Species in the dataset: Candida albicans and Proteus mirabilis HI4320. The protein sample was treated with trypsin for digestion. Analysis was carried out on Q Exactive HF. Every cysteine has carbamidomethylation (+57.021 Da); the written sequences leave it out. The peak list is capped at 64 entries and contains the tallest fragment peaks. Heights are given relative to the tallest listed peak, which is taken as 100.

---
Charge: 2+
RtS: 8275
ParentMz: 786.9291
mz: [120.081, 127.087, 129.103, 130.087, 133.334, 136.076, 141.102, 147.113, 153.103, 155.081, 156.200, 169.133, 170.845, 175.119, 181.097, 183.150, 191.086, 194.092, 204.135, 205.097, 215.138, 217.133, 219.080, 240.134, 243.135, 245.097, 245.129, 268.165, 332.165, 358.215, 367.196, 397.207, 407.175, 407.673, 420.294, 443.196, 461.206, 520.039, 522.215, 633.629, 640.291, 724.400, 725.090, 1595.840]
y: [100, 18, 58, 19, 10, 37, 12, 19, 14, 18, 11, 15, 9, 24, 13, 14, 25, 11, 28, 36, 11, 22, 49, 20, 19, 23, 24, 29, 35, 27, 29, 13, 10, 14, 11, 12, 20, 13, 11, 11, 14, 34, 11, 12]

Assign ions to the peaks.
y1 +K	147.113
y2 +G	204.135
y3 +Y	367.196
y6 +PFI	724.400
b2 +M(+15.99)A	219.080
b3 +L	332.165
b4 +E	461.206
y1-H2O	129.103
y1-NH3	130.087
b2-CH4SO	155.081
b3-CH4SO	268.165
b4-CH4SO	397.207
b4-H2O	443.196
a2	191.086
internal LE-CO	215.138
internal PF-CO	217.133
internal LE	243.135
internal PF	245.129
internal PFI	358.215
imm F	120.081
imm Y	136.076

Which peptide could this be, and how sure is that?
1. M(+15.99)ALELFKPFIYGK: high, 99%

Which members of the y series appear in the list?
y1, y2, y3 and y6.

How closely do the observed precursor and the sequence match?
Using the theoretical m/z of 786.9284, one obtains an error of +0.9 ppm.